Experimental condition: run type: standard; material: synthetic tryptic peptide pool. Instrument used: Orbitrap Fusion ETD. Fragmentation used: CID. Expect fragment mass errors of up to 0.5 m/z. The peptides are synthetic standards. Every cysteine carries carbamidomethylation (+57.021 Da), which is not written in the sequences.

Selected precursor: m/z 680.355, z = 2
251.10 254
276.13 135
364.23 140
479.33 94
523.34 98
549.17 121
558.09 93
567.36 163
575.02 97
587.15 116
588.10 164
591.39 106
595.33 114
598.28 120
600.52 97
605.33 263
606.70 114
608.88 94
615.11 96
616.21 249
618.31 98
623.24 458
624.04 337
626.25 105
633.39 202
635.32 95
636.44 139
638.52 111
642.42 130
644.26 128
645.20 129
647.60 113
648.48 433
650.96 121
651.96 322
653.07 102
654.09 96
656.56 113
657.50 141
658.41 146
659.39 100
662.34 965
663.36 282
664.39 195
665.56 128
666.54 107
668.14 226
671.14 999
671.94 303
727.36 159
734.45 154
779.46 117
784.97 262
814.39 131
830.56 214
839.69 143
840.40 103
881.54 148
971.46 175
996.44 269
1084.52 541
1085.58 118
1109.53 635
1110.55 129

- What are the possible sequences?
  LHIDM(+15.99)TPFLKE, very high, 99%

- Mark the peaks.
  m/z 251.10: b2
m/z 276.13: y2
m/z 364.23: b3
m/z 479.33: b4
m/z 626.25: b5
m/z 633.39: y5
m/z 671.14: parent-H2O^2
m/z 727.36: b6
m/z 734.45: y6
m/z 881.54: y7
m/z 971.46: b8
m/z 996.44: y8
m/z 1084.52: b9
m/z 1085.58: b9 isotope
m/z 1109.53: y9
m/z 1110.55: y9 isotope

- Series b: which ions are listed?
  b2, b3, b4, b5, b6, b8 and b9.